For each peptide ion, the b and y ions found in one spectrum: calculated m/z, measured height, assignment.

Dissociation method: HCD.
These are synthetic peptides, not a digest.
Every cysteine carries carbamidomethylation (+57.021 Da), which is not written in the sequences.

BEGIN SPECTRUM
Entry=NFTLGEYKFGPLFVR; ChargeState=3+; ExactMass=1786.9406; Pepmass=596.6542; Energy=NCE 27
175.119:2 <y1>|262.119:18 <b2>|
274.187:1 <y2>|316.200:3 <y5²⁺>|
344.711:1 <y6²⁺>|363.166:6 <b3>|
418.245:1 <y7²⁺>|421.256:2 <y3>|
482.292:3 <y8²⁺>|534.340:1 <y4>|
563.824:10 <y9²⁺>|628.345:3 <y10²⁺>|
631.393:6 <y5>|656.856:49 <y11²⁺>|
688.414:13 <y6>|713.398:43 <y12²⁺>|
763.922:100 <y13²⁺>|835.482:15 <y7>|
837.456:6 <y14²⁺>|963.577:3 <y8>|
1126.641:2 <y9>|1312.705:1 <y11>
END SPECTRUM

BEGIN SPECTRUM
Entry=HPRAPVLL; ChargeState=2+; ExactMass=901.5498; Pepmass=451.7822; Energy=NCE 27
132.102:22 <y1>|231.632:2 <b4²⁺>|
235.119:5 <b2>|245.186:26 <y2>|
280.159:14 <b5²⁺>|329.693:63 <b6²⁺>|
344.254:1 <y3>|383.253:3 <y7²⁺>|
386.235:74 <b7²⁺>|391.220:1 <b3>|
441.307:2 <y4>|462.257:5 <b4>|
512.344:1 <y5>|559.310:1 <b5>|
658.378:80 <b6>|668.445:5 <y6>|
765.498:100 <y7>|771.462:28 <b7>
END SPECTRUM

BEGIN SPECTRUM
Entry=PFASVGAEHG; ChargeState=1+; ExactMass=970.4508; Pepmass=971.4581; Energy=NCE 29
213.098:48 <y2>|245.128:17 <b2>|
316.166:46 <b3>|342.141:18 <y3>|
403.198:29 <b4>|413.178:21 <y4>|
470.199:100 <y5>|502.266:10 <b5>|
559.287:10 <b6>|569.268:40 <y6>|
630.325:20 <b7>|656.300:48 <y7>|
727.337:36 <y8>|759.367:56 <b8>|
874.405:15 <y9>|896.426:72 <b9>
END SPECTRUM

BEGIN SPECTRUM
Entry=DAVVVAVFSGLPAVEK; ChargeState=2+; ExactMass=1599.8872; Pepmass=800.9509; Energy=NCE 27
147.113:3 <y1>|187.071:4 <b2>|
276.155:5 <y2>|286.140:26 <b3>|
375.224:2 <y3>|385.208:27 <b4>|
484.277:11 <b5>|543.314:25 <y5>|
555.314:23 <b6>|654.382:11 <b7>|
656.398:2 <y6>|713.419:14 <y7>|
800.451:63 <y8>|801.451:100 <b8>|
947.520:32 <y9>|1046.588:18 <y10>|
1117.625:24 <y11>|1216.694:13 <y12>|
1315.762:4 <y13>
END SPECTRUM

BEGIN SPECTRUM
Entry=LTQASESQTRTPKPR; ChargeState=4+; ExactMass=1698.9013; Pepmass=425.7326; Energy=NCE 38
175.119:23 <y1>|215.139:10 <b2>|
249.163:3 <y4²⁺>|272.172:25 <y2>|
377.738:4 <y6²⁺>|400.267:2 <y3>|
428.262:20 <y7²⁺>|429.565:5 <y11³⁺>|
453.244:3 <y12³⁺>|492.291:19 <y8²⁺>|
497.319:26 <y4>|501.267:2 <b5>|
535.807:90 <y9²⁺>|598.367:14 <y5>|
600.328:44 <y10²⁺>|643.844:100 <y11²⁺>|
679.363:97 <y12²⁺>|743.392:3 <y13²⁺>
END SPECTRUM

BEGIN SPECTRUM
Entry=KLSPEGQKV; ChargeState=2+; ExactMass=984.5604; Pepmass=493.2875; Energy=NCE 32
118.086:6 <y1>|242.186:30 <b2>|
246.181:34 <y2>|306.671:1 <b6²⁺>|
329.182:7 <y6²⁺>|329.218:26 <b3>|
372.698:3 <y7²⁺>|374.240:3 <y3>|
431.261:25 <y4>|434.748:4 <b8²⁺>|
555.314:20 <b5>|560.304:7 <y5>|
612.335:10 <b6>|657.357:70 <y6>|
740.394:33 <b7>|744.389:100 <y7>|
857.473:36 <y8>|868.489:7 <b8>
END SPECTRUM

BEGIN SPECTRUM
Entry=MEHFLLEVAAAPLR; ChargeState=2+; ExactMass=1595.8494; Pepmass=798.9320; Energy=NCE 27
175.119:23 <y1>|385.256:27 <y3>|
398.149:74 <b3>|456.293:22 <y4>|
527.330:23 <y5>|545.218:45 <b4>|
598.367:38 <y6>|658.302:52 <b5>|
668.890:100 <y12²⁺>|697.436:45 <y7>|
771.386:53 <b6>|826.478:77 <y8>|
900.428:30 <b7>|939.562:95 <y9>|
999.497:25 <b8>|1052.646:83 <y10>|
1070.534:19 <b9>|1141.571:13 <b10>|
1199.715:58 <y11>|1212.608:13 <b11>
END SPECTRUM

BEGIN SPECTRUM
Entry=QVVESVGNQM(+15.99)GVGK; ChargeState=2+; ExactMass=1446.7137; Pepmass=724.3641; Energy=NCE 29
147.113:6 <y1>|204.134:43 <y2>|
228.134:70 <b2>|303.203:6 <y3>|
327.203:28 <b3>|360.224:20 <y4>|
403.695:1 <y8²⁺>|453.229:4 <y9²⁺>|
456.245:9 <b4>|496.745:4 <y10²⁺>|
507.260:23 <y5>|543.277:6 <b5>|
610.801:3 <y12²⁺>|635.318:9 <y6>|
749.361:15 <y7>|806.383:100 <y8>|
813.410:1 <b8>|905.451:31 <y9>|
992.483:58 <y10>|1121.526:49 <y11>|
1220.594:61 <y12>|1319.662:3 <y13>
END SPECTRUM

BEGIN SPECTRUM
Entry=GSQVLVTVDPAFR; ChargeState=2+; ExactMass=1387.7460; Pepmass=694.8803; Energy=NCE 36
145.061:2 <b2>|175.119:8 <y1>|
273.119:15 <b3>|322.187:1 <y2>|
372.188:12 <b4>|393.224:1 <y3>|
485.272:4 <b5>|490.277:100 <y4>|
584.340:1 <b6>|605.304:3 <y5>|
704.373:3 <y6>|805.420:18 <y7>|
904.489:20 <y8>|1017.573:17 <y9>|
1116.641:4 <y10>
END SPECTRUM

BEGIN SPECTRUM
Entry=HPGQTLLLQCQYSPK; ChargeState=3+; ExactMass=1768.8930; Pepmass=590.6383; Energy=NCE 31
147.113:26 <y1>|235.119:26 <b2>|
244.166:64 <y2>|261.127:6 <b5²⁺>|
317.669:8 <b6²⁺>|331.198:42 <y3>|
374.211:9 <b7²⁺>|391.679:6 <y6²⁺>|
430.753:5 <b8²⁺>|455.708:8 <y7²⁺>|
494.261:15 <y4>|521.247:56 <b5>|
622.320:17 <y5>|634.331:82 <b6>|
747.415:100 <b7>|782.350:73 <y6>|
860.499:25 <b8>|910.409:62 <y7>|
1023.493:44 <y8>|1136.577:13 <y9>
END SPECTRUM

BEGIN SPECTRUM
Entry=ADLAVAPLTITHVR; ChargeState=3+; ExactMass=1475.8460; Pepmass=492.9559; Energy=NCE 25
175.119:2 <y1>|187.071:9 <b2>|
256.651:1 <y4²⁺>|274.187:1 <y2>|
300.155:22 <b3>|313.193:1 <y5²⁺>|
363.716:1 <y6²⁺>|371.193:10 <b4>|
411.246:3 <y3>|420.259:2 <y7²⁺>|
468.785:100 <y8²⁺>|470.261:4 <b5>|
504.303:57 <y9²⁺>|512.294:9 <y4>|
541.298:1 <b6>|553.838:34 <y10²⁺>|
589.356:29 <y11²⁺>|625.378:12 <y5>|
645.898:7 <y12²⁺>|703.412:2 <y13²⁺>|
726.426:16 <y6>|839.510:5 <y7>|
936.562:24 <y8>|1007.600:5 <y9>|
1106.668:1 <y10>|1177.705:1 <y11>
END SPECTRUM

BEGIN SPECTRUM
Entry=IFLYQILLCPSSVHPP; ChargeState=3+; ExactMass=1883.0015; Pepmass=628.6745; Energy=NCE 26
116.071:2 <y1>|213.123:8 <y2>|
261.160:14 <b2>|350.182:7 <y3>|
360.687:29 <y7²⁺>|374.244:4 <b3>|
440.703:35 <y8²⁺>|537.307:4 <b4>|
623.315:4 <y6>|665.366:13 <b5>|
720.367:100 <y7>|778.450:30 <b6>|
880.398:21 <y8>|891.534:41 <b7>|
993.482:11 <y9>|1004.618:14 <b8>
END SPECTRUM

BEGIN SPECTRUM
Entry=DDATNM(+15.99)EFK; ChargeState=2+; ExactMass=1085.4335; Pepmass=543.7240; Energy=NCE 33
147.113:62 <y1>|231.061:100 <b2>|
294.181:21 <y2>|302.098:17 <b3>|
393.179:6 <y6²⁺>|403.146:5 <b4>|
423.224:9 <y3>|428.697:7 <y7²⁺>|
570.259:11 <y4>|684.302:42 <y5>|
785.350:49 <y6>|856.387:35 <y7>|
971.414:6 <y8>
END SPECTRUM